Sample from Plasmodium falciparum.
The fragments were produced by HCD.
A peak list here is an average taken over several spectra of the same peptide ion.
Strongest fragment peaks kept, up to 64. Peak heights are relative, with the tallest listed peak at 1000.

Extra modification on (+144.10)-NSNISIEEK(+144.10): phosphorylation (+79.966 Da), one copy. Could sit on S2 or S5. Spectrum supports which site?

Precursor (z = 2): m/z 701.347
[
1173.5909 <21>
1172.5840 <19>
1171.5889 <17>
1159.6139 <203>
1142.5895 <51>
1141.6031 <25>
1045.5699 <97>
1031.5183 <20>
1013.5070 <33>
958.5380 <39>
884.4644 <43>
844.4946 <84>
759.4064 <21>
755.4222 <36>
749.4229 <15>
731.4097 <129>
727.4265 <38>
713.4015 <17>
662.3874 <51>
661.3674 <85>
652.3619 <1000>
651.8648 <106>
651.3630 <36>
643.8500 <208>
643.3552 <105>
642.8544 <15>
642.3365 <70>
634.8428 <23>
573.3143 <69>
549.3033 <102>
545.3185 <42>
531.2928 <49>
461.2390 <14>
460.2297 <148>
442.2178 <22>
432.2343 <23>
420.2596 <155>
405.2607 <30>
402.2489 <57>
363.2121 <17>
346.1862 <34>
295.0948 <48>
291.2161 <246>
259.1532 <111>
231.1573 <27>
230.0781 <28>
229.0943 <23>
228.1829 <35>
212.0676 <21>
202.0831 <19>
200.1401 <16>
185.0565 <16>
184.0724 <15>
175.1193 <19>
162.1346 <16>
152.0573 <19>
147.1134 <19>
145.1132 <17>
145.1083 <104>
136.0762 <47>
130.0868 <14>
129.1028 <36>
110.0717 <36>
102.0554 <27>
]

Putting the modification on S5 matches b2+ at 346.1862, b3+ at 460.2297 and b4+ at 573.3143; putting it on S2 does not. S5 is the modified position, so the peptide reads (+144.10)-NSNIS(+79.97)IEEK(+144.10).

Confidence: 0.99
Identified fragments: 102.0554 imm. E; 145.1083 tag ion; 184.0724 int. SN-H2O; 202.0831 int. SN; 231.1573 a1+; 259.1532 b1+; 291.2161 y1+; 346.1862 b2+; 402.2489 y2-H2O+; 420.2596 y2+; 432.2343 a3+; 442.2178 b3-H2O+; 460.2297 b3+; 461.2390 b3+ iso1; 531.2928 y3-H2O+; 545.3185 a4+; 549.3033 y3+; 573.3143 b4+; 642.3365 b5-H3PO4+; 652.3619 precursor-H3PO4++; 662.3874 y4+; 731.4097 y5-H3PO4+; 755.4222 b6-H3PO4+; 844.4946 y6-H3PO4+; 884.4644 b7-H3PO4+; 958.5380 y7-H3PO4+; 1013.5070 b8-H3PO4+; 1045.5699 y8-H3PO4+